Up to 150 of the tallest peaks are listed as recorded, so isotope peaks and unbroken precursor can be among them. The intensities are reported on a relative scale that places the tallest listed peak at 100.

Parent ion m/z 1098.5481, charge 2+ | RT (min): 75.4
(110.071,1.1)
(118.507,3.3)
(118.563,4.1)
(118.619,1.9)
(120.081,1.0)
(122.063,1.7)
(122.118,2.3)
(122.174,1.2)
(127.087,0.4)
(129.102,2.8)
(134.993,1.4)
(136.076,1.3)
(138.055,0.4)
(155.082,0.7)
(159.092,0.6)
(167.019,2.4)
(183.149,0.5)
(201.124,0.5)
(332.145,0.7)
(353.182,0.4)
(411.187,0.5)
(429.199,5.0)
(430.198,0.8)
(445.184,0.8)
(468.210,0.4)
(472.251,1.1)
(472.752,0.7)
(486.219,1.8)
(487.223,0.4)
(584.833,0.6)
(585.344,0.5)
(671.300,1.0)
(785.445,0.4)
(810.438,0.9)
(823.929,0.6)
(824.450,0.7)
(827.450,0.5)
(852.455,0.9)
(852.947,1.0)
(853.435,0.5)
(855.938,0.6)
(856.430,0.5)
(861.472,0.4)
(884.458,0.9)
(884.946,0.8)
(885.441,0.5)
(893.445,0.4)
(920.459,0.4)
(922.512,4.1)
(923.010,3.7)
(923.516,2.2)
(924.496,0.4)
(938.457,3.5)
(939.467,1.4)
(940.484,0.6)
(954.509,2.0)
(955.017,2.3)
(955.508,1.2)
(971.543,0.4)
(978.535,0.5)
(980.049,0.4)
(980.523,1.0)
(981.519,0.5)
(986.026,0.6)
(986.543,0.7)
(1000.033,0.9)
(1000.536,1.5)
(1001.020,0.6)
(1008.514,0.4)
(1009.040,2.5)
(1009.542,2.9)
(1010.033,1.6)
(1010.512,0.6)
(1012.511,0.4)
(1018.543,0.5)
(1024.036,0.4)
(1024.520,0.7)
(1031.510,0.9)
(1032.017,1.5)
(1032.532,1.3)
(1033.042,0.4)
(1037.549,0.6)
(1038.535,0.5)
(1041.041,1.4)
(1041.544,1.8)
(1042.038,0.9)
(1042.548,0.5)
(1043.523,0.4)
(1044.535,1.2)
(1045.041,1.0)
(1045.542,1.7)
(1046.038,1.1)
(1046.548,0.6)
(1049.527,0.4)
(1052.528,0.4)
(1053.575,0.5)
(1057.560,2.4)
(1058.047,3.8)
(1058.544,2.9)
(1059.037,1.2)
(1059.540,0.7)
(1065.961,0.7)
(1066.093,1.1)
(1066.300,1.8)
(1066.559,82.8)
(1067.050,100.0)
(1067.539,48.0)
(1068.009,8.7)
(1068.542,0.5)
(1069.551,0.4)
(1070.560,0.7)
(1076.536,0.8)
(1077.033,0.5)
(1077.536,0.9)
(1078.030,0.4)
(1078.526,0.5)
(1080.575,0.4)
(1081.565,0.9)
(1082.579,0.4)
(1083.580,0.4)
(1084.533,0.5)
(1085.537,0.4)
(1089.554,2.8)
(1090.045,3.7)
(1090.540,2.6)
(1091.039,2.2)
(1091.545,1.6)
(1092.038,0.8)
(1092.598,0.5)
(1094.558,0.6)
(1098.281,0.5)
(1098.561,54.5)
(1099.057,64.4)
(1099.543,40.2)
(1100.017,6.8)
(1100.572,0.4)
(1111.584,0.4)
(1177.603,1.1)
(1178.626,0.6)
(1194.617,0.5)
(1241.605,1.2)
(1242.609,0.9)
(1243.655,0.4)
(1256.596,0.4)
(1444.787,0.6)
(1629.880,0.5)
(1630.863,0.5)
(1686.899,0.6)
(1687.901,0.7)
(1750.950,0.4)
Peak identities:
y_3	332.15
y_4-H2O	411.19
y_4	429.20
y_4 isotope	430.20
b_3	445.18
y_5-H2O	468.21
y_5	486.22
y_5 isotope	487.22
y_7	671.30
b_6	827.45
b_16++	855.94
b_17++	884.46
y_19-CH4SO++	922.51
y_19-CH4SO++ isotope	923.01
y_19-CH4SO++ 2nd isotope	923.52
y_10	938.46
y_10 isotope	939.47
y_19++	954.51
y_19++ isotope	955.02
b_9-NH3	1037.55
b_11-NH3	1241.61
b_11-NH3 isotope	1242.61
Assignment: [+42.0106]-MDRLLRLGGGM[+15.9949]PGLGQGPPTD
Estimated probability: 85%
Other possibilities: [+42.0106]-M[+15.9949]DRLLRLGGGMPGLGQGPPTD, probability 5%
Modifications: acetylation on the N-terminus and oxidation on M11 | Elemental formula: C92H154N28O30S2 | Precursor error: -0.5 ppm | Share of listed intensity explained: 6% | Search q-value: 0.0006 | Source protein: 26S proteasome non-ATPase regulatory subunit 14 (PSMD14, O00487) | Protein positions: 1-21

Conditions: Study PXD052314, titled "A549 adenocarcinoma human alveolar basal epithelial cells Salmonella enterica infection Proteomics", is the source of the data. The study's record names Escherichia coli and Homo sapiens. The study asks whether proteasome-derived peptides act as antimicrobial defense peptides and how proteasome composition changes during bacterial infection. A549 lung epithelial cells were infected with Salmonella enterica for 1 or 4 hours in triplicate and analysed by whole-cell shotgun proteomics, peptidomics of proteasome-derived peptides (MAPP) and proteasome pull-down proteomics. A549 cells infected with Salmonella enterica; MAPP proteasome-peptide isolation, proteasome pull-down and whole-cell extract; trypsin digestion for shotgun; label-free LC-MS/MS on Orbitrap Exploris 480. The sample: strain: A549; material: cells. Measurement was carried out with no protease digestion. MS instrument: Orbitrap Exploris 480 | fragmentation: HCD.